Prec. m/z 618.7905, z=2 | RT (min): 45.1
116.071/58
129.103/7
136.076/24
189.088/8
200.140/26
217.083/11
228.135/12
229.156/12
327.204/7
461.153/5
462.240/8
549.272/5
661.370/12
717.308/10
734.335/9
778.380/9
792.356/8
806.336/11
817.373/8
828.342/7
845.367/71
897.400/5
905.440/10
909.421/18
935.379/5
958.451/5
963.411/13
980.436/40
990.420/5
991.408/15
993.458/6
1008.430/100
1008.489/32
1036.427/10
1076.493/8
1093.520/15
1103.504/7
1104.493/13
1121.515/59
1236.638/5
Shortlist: {"SEDEKQQYLP": "99%"}
Mods: none
Formula: C53H81N13O21
Calculated mass: 1235.5670 Da
Mass error: -0.4 ppm
Matched intensity: 67%
Species: Homo sapiens
Measured neutral mass: 1235.566 Da
Fragment annotation:
- 116.071: y(1)
- 229.156: y(2)
- 217.083: b(2)
- 461.153: b(4)
- 717.308: b(6)
- 845.367: b(7)
- 1008.430: b(8)
- 1121.515: b(9)
- 828.342: b(7)-NH3
- 990.420: b(8)-H2O
- 991.408: b(8)-NH3
- 1103.504: b(9)-H2O
- 1104.493: b(9)-NH3
- 189.088: a(2)
- 817.373: a(7)
- 980.436: a(8)
- 1093.520: a(9)
- 136.076: Imm-Y

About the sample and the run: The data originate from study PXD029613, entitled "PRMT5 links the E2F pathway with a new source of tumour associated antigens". Origin (species): Homo sapiens. Recorded for this sample: strain: HCT116; material: colon cancer cells. Prep note: protease digestion skipped. The instrument used was Orbitrap Fusion Lumos.